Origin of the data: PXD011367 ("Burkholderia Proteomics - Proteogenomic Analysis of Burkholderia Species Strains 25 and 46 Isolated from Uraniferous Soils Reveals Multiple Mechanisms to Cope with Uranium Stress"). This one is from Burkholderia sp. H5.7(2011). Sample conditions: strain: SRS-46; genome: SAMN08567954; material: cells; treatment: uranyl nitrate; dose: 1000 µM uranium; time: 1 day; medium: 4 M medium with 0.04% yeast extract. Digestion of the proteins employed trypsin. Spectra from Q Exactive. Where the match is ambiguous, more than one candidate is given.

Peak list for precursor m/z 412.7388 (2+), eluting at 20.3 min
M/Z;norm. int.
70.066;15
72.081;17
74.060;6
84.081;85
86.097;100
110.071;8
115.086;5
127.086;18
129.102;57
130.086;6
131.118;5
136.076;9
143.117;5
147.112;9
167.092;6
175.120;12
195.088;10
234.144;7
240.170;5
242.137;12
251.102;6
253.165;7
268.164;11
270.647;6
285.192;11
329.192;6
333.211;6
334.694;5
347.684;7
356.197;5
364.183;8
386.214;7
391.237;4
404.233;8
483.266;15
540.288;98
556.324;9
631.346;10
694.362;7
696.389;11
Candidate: IK(+43.01)GPGPGR
Estimated confidence: 85%
Modified residues: carbamylation on K2; Explained intensity: 49%; Residues the ladder does not order: P6-G7
Peak assignments: 86.097 [imm. L/I] | 540.288 [y6] | 483.266 [y5] | 70.066 [imm. P] | 242.137 [y5(2+)] | 175.120 [y1] | 285.192 [b2] | 268.164 [b2-NH3] | 694.362 [y7-NH3] | 347.684 [y7-NH3(2+)] | 386.214 [y4] | 329.192 [y3] | 270.647 [y6(2+)] | 356.197 [y7(2+)]